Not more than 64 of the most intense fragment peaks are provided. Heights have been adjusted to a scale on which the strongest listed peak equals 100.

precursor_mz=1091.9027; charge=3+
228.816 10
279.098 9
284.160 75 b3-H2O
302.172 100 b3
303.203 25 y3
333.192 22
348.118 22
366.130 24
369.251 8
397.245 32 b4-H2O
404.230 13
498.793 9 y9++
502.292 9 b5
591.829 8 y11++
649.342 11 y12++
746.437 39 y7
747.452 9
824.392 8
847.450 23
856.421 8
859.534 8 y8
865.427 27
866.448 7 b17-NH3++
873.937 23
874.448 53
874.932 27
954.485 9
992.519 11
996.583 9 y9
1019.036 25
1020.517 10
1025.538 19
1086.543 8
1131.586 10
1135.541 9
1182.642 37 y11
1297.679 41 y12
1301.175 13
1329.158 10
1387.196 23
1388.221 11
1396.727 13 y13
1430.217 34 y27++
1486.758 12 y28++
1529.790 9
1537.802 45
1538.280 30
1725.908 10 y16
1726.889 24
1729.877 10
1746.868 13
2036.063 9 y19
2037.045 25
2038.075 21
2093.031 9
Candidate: TVTISGDLNLSHPVNSIEVDGEHITTQIVGK [probable, 90%]
Mods: none; Calculated mass: 3272.6888 Da; Error: -0.8 ppm; Matched intensity: 44%; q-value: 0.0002; From protein: Propionyl-CoA carboxylase alpha chain, mitochondrial (pcca-1, Q19842); Position in protein: 586-616; Order not fixed by the main ion series: T1-T3, G6-H12, P13-N15, S16-E18, G21-E22, T25-I28, V29-K31

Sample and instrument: Species: Caenorhabditis elegans. Recorded for this sample: material: whole animals, neuronal proteins labelled by TurboID; genotype: pkc-1(nj3) loss of function; pan-neuronal TurboID; time: young adult; extract: streptavidin-enriched proteins, total peptides. Proteins were proteolysed with trypsin. MS/MS on Q Exactive HF, fragmentation by HCD.